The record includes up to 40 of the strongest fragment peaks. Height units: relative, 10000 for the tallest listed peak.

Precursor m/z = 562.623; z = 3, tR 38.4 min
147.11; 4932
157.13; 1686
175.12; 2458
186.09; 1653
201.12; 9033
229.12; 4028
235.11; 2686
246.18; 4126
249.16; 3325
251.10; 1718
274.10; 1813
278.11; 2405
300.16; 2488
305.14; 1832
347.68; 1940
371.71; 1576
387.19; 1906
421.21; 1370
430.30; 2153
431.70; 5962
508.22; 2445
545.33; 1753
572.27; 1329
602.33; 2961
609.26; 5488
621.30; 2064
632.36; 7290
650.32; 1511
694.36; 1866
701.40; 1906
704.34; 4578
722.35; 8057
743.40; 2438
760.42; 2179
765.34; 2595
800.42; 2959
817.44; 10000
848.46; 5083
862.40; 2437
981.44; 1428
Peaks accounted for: 147.11 -> y1+ +K, 246.18 -> y2+ +V, 430.30 -> y4+ +AI, 545.33 -> y5+ +D, 632.36 -> y6+ +S, 760.42 -> y7+ +Q, 817.44 -> y8+ +G, 609.26 -> b6+, 305.14 -> b6++, 722.35 -> b7+ +L, 743.40 -> y7-NH3+, 371.71 -> y7-H2O++, 800.42 -> y8-NH3+, 704.34 -> b7-H2O+, 694.36 -> a7+, 186.09 -> internal-GQ, 201.12 -> internal-DL-CO, 229.12 -> internal-DL, 274.10 -> internal-SDA, 300.16 -> internal-DAI, 387.19 -> internal-SDAI, 508.22 -> internal-PGHTD, 621.30 -> internal-PGHTDL
Top candidate: TPGHTDLFGQSDAIVK
Confidence: high, 99%
Modified residues: none
Formula: C74H116N20O25
Theoretical neutral mass: 1684.8420 Da
Intensity explained: 67%
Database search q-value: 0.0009
Precursor neutral mass: 1684.847 Da
Residues whose order the peaks leave open: T1-D6, A13-I14

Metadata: Experimental condition: organism: Pseudodiploria clivosa; material: coral nubbin (tissue with skeleton). Digestion enzyme: trypsin. Tandem mass spectra were obtained on Orbitrap Fusion Lumos.